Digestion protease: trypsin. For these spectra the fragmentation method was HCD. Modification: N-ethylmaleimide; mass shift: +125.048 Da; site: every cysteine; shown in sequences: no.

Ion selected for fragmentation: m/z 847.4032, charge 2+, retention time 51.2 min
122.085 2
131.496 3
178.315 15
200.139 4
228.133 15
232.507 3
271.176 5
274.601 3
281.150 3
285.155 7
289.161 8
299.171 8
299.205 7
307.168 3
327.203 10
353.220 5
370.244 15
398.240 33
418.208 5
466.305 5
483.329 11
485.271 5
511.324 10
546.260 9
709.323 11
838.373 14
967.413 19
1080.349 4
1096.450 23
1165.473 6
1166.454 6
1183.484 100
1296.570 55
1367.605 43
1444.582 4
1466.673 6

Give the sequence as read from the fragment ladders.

Precursor m/z 847.4032, charge 2+, neutral mass 1692.792 Da.

y series, read from the C-terminus, starting from water plus a proton (19.018):
y2 289.161: +270.143 = a mass that would fit N + R
y3 418.208: +129.047 = E
y4 546.260: +128.052 = Q
y5 709.323: +163.063 = Y
y6 838.373: +129.050 = E
y7 967.413: +129.040 = E
y8 1096.450: +129.037 = E
y9 1183.484: +87.034 = S
y10 1296.570: +113.086 = L/I
y11 1367.605: +71.035 = A
y12 1466.673: +99.068 = V
From: last y ion; to: whole peptide (MH+); difference: 227.13 = a mass that would fit A + R, or L/I + N, or Q + V

b series from the N-terminal end, starting value H+ (1.007):
b 228.133: +227.126 = a mass that would fit A + R, or L/I + N, or Q + V
b 327.203: +99.070 = V
b 398.240: +71.037 = A
b 511.324: +113.084 = L/I

These singly charged ions give only part of the sequence: (227.126 Da)VALSEEEYQE(270.143 Da). L stands for leucine or isoleucine, which have the same mass.

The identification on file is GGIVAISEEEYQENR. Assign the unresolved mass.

GGI weighs 227.127, for the gap of 227.126.
NR weighs 270.144, for the gap of 270.143.
The peptide's calculated mass is 1692.795 Da.

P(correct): 99%
Fragment matches:
y(9): 1183.484
y(10): 1296.570
y(11): 1367.605
b(5): 398.240
y(8): 1096.450
y(7): 967.413
a(5): 370.244
b(3): 228.133
y(6): 838.373
y(5): 709.323
a(6): 483.329
b(4): 327.203
b(6): 511.324
y(4): 546.260
y(2): 289.161
a(4): 299.205
y(9)-H2O: 1165.473
y(12): 1466.673
y(9)-NH3: 1166.454
y(3): 418.208
a(3): 200.139